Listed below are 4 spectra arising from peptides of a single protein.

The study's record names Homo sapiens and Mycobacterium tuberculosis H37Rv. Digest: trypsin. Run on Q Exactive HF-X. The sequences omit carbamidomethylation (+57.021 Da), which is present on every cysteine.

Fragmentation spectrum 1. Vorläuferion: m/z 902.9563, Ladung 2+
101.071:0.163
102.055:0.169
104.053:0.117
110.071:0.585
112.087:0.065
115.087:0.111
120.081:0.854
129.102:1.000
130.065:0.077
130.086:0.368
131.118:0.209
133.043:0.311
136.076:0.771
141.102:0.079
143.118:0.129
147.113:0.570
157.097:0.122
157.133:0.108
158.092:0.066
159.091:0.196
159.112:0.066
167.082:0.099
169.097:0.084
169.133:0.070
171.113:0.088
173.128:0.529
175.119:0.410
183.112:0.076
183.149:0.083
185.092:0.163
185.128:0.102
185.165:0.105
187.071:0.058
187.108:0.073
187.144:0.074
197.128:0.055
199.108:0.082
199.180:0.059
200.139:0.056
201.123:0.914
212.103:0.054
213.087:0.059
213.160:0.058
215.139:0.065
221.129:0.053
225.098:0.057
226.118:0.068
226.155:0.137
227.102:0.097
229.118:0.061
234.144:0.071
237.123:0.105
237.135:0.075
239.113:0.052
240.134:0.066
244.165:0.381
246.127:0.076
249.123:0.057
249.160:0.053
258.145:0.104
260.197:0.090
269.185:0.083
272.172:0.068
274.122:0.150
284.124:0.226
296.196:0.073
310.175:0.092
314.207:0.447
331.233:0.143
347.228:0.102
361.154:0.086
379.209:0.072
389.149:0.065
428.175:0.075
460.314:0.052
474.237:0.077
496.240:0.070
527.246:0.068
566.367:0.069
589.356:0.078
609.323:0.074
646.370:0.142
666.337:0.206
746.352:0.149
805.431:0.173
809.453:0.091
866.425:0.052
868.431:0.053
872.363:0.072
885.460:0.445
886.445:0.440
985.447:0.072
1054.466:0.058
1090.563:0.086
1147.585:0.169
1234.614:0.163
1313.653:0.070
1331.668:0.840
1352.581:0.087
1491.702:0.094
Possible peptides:
* SLLCPSGGEVSEELSLK | 0.99
Ion assignments:
mz,ion
102.06,E immonium
129.10,y1-H2O
130.09,y1-NH3
133.04,C(cam) immonium
147.11,y1
173.13,a2
183.11,b2-H2O
201.12,b2
260.20,y2
296.20,b3-H2O
314.21,b3
347.23,y3
428.18,internal PSGGE
460.31,y4
474.24,b4
527.25,internal PSGGEV
589.36,y5
666.34,y13 2+
746.35,y14 2+
805.43,y7
1090.56,y10
1147.59,y11
1234.61,y12
1313.65,y13-H2O
1331.67,y13
1491.70,y14

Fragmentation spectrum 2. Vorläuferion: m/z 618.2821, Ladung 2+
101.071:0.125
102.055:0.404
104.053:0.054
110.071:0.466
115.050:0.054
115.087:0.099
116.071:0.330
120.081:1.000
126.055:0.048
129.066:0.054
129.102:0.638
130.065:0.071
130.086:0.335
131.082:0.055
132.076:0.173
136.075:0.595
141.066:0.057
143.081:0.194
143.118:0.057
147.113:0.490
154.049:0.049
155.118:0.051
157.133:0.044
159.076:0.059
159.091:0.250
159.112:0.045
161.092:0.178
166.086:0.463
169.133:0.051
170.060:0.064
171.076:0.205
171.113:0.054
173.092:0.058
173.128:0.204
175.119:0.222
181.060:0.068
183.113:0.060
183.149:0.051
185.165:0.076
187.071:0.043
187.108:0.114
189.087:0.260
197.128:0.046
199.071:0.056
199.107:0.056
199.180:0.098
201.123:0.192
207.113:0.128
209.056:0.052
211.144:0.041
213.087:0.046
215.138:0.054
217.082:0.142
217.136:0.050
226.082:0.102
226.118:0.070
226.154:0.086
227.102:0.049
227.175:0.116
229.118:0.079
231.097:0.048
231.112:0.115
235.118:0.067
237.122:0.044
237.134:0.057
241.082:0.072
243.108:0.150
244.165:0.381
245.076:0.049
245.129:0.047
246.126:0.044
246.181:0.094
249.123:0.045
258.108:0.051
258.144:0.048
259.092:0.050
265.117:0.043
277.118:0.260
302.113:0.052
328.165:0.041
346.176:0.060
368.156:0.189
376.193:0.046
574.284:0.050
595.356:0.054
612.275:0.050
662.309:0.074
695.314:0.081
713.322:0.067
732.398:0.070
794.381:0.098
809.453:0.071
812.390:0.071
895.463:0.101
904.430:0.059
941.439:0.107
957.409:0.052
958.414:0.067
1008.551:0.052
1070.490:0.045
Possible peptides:
* TEHPFTVEEF | 0.99
Ion assignments:
mz,ion
102.06,E immonium
110.07,H immonium
120.08,F immonium
166.09,y1
213.09,b2-H2O
231.10,b2
277.12,y2-H2O
328.17,internal PFT-H2O
346.18,internal PFT
368.16,b3
574.28,internal PFTVE
612.28,b5
695.31,b6-H2O
713.32,b6
794.38,b7-H2O
812.39,b7
941.44,b8
1070.49,b9

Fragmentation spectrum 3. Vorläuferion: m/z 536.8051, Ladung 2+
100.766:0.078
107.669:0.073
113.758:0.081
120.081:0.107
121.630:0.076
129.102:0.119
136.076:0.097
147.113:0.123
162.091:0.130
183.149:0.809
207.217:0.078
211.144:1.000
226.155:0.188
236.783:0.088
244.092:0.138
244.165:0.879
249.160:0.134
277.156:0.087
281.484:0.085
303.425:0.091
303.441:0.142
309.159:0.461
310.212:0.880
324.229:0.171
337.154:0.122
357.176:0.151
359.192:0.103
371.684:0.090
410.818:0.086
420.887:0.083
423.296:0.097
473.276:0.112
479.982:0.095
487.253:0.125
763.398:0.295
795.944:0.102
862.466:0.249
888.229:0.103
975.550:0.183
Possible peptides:
* PLVYIQDPK | 0.99
Ion assignments:
mz,ion
129.10,y1-H2O
136.08,Y immonium
147.11,y1
183.15,a2
211.14,b2
226.16,y2-H2O
244.09,internal QD
244.17,y2
249.16,internal YI-CO
277.16,internal YI
310.21,b3
357.18,internal IQD
359.19,y3
473.28,b4
487.25,y4
763.40,y6
862.47,y7
975.55,y8

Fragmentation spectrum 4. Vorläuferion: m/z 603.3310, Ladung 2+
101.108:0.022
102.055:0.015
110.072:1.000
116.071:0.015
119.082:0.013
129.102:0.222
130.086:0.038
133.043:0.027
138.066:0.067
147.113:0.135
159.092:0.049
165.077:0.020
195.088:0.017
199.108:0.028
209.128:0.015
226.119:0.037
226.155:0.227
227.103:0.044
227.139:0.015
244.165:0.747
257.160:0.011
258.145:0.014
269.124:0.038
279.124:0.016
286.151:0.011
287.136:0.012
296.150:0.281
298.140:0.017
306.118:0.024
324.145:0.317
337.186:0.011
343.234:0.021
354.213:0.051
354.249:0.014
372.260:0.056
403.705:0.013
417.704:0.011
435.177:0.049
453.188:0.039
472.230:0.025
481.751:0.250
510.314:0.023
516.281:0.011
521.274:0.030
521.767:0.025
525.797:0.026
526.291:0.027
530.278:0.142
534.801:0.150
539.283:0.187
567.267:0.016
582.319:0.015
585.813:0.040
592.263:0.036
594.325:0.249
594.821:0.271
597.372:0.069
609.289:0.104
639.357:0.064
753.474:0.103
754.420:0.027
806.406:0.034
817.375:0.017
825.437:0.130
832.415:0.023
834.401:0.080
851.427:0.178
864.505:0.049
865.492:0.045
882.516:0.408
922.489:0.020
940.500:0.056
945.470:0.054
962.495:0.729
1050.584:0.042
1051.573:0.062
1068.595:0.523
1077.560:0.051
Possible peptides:
* HWERPQKPK | 0.99
Ion assignments:
mz,ion
101.11,K immonium
102.06,E immonium
110.07,H immonium
129.10,y1-H2O
130.09,y1-NH3
147.11,y1
159.09,W immonium
226.12,internal PQ
226.16,y2-H2O
227.14,y2-NH3
244.17,y2
257.16,internal QK
286.15,internal ER
296.15,a2
324.15,b2
354.21,internal PQK
354.25,y3-H2O
372.26,y3
417.70,b6 2+
435.18,b3-H2O
453.19,b3
472.23,internal WER
481.75,b7 2+
510.31,internal RPQK
521.27,b8-H2O 2+
521.77,b8-NH3 2+
525.80,y8-H2O 2+
526.29,y8-NH3 2+
530.28,b8 2+
534.80,y8 2+
592.26,b4-NH3
594.33,p-H2O 2+
594.82,p-NH3 2+
597.37,y5
609.29,b4
753.47,y6
806.41,a6
817.38,b6-NH3
834.40,b6
864.51,y7-H2O
865.49,y7-NH3
882.52,y7
945.47,b7-NH3
962.50,b7
1050.58,y8-H2O
1051.57,y8-NH3
1068.60,y8

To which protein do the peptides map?
Alpha-2-macroglobulin (A2M, P01023, Homo sapiens).

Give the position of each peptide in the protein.
PLVYIQDPK (163-171), TEHPFTVEEF (215-224), SLLCPSGGEVSEELSLK (918-934), HWERPQKPK (1182-1190).

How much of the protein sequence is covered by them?
The peptides include 45 of the 1474 residues of the protein (3%).